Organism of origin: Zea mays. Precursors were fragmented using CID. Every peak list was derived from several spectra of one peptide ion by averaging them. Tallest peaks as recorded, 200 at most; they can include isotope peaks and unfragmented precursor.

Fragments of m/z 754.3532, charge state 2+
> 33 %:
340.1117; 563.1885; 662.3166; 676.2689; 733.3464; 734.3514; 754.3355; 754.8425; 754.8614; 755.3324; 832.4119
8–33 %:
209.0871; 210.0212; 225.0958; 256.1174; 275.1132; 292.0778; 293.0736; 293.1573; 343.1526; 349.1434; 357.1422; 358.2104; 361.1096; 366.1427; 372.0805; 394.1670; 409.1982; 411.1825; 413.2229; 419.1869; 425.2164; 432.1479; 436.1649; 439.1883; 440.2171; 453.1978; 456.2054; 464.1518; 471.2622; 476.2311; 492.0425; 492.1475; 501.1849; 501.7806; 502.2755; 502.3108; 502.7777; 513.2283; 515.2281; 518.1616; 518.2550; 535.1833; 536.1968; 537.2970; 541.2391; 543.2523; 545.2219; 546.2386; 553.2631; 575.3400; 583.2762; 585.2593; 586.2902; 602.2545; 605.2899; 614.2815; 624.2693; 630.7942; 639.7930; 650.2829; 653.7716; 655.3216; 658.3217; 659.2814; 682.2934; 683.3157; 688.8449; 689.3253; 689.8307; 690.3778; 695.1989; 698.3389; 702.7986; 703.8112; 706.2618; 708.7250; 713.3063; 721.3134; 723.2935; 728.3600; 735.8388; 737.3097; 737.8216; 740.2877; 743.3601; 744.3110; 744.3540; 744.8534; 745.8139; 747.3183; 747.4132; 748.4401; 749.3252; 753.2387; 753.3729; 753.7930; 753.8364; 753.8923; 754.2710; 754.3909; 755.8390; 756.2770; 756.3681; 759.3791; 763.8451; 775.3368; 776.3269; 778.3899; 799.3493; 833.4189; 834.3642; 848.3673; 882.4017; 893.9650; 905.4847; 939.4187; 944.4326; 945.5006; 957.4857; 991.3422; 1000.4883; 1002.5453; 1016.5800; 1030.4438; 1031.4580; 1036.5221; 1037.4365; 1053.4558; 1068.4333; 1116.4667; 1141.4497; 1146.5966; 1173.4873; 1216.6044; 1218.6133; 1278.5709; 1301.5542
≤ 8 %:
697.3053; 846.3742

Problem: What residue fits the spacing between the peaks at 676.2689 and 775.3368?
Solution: The step is 99.0679; valine (V) has residue mass 99.0684 and matches it.

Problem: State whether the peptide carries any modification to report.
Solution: Yes. On the peptide: carbamidomethylation on C2.

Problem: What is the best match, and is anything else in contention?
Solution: MC(cam)AEAIVAGSANGTR (99%)

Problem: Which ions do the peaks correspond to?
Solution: 832.4119 y9 | 755.3324 prec++ M+2 | 563.1885 b5 | 733.3464 y8 | 754.8425 prec++ M+1 | 754.3355 prec++ | 662.3166 y7 | 676.2689 b6 | 833.4189 y9 M+1 | 755.8390 prec++ M+3 | 1216.6044 y13 | 945.5006 y10 | 492.1475 b4 | 688.8449 y14++ | 518.2550 y5 | 292.0778 b2 | 745.8139 prec-NH3++ | 361.1096 C(cam)AE internal | 432.1479 C(cam)AEA internal | 464.1518 a4 | 775.3368 b7 | 776.3269 b7 M+1 | 605.2899 y6 | 846.3742 b8